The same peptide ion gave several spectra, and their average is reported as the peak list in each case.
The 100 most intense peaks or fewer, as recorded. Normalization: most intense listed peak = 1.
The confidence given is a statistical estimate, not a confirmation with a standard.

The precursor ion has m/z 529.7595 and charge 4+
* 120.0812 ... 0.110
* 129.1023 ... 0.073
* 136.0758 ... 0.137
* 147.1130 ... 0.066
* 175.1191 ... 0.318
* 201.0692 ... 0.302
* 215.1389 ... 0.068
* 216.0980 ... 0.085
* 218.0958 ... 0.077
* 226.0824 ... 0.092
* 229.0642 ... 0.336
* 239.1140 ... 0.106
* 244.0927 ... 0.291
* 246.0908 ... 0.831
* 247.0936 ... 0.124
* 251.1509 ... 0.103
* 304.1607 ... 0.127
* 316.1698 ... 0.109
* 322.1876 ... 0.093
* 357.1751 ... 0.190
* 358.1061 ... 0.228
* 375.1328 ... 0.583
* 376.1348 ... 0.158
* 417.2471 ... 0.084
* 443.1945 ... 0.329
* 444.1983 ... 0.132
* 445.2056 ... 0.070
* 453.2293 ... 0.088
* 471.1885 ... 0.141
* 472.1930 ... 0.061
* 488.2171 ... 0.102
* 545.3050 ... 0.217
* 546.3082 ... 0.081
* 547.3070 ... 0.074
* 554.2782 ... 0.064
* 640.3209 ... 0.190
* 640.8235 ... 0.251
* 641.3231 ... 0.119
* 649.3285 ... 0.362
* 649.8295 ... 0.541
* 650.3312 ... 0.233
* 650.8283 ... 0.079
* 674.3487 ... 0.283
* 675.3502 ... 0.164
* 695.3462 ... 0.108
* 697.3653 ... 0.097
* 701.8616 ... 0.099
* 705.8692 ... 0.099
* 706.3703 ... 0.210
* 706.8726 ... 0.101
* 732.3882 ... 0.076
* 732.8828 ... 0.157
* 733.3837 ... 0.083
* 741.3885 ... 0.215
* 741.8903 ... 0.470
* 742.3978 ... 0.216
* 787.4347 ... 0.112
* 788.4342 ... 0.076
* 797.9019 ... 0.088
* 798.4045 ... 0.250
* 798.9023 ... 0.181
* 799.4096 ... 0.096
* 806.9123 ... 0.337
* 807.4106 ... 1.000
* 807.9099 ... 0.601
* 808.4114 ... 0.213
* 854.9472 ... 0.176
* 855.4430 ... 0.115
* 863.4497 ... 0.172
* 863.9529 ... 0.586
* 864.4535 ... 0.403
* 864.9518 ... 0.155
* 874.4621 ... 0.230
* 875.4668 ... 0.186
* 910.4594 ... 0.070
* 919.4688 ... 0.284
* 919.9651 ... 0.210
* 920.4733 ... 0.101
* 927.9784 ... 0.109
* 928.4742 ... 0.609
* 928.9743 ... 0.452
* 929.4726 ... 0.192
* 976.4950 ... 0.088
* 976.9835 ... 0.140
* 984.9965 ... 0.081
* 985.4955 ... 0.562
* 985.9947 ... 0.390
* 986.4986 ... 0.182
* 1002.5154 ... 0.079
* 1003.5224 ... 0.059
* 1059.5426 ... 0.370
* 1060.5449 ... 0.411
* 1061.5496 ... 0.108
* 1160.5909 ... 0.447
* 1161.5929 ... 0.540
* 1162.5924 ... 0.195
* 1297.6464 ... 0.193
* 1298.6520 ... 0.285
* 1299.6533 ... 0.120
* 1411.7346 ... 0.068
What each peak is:
y1 +R	175.1191
y2 +E	304.1607
y3 +I	417.2471
y4 +Q	545.3050
y5 +E	674.3487
y6 +L	787.4347
y7 +S	874.4621
y8 +Q	1002.5154
y9 +G	1059.5426
y10 +T	1160.5909
y11 +H	1297.6464
y11^2	649.3285
y12^2 +L	705.8692
y13^2 +A	741.3885
b2 +MN	246.0908
b3 +E	375.1328
b4 +L	488.2171
y8-NH3	985.4955
y11-H2O^2	640.3209
y13-H2O^2	732.3882
y13-NH3^2	732.8828
b2-NH3	229.0642
b3-NH3	358.1061
b4-NH3	471.1885
a2	218.0958
ALH internal	322.1876
NEL internal	357.1751
b2+i	247.0936
b3+i	376.1348
b4-NH3+i	472.1930
y4+i	546.3082
y11-H2O^2+i	640.8235
y11-H2O^2+2i	641.3231
y11^2+i	649.8295
y11^2+2i	650.3312
y11^2+3i	650.8283
y5+i	675.3502
y13-NH3^2+i	733.3837
y6+i	788.4342
y7+i	875.4668
y8-NH3+i	986.4986
y8+i	1003.5224
y9+i	1060.5449
y9+2i	1061.5496
y10+i	1161.5929
y10+2i	1162.5924
y11+i	1298.6520
y11+2i	1299.6533
Plausible peptides:
* MNELM[+15.9949]ALHTGQSLEQIER, 0.99
Formula: C87H146N26O31S2
Theoretical neutral mass: 2115.0089 Da
Share of listed intensity explained: 50%
Cleavages seen: 16 of 17
Organism: Escherichia coli
Order taken from the database: M1-N2

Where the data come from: Material from Escherichia coli was analysed. The fragmentation method was HCD.